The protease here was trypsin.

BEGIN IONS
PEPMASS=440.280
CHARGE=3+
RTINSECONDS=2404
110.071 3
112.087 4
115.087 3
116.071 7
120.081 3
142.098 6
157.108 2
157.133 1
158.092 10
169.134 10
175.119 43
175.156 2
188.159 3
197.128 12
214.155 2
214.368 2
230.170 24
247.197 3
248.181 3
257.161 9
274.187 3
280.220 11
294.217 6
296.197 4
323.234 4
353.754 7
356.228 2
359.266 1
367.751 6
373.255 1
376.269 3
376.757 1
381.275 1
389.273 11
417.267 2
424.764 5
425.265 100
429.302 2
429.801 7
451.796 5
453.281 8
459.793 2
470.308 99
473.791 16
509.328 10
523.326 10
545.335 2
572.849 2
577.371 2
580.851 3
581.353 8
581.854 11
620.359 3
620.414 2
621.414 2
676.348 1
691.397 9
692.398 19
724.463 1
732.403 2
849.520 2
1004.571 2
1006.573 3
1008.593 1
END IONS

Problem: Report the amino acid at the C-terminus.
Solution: R, arginine.

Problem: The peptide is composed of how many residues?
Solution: Residue count: 7.

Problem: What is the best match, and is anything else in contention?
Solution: [+229.1629]-K[+229.1629]FDPVVR
Confidence: secure, 99%

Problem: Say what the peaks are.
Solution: 112.087 = immonium R-NH3; 120.081 = immonium F; 157.108 = y1-H2O; 158.092 = y1-NH3; 169.134 = int PV-CO; 175.119 = y1; 197.128 = int PV; 230.170 = cleaved tag; 257.161 = y2-NH3; 274.187 = y2; 294.217 = b1^2+; 296.197 = int PVV; 356.228 = y3-NH3; 367.751 = b2^2+; 373.255 = y3; 425.265 = b3^2+; 453.281 = y4-NH3; 470.308 = y4; 473.791 = b4^2+; 523.326 = b5^2+; 732.403 = y6; 849.520 = b3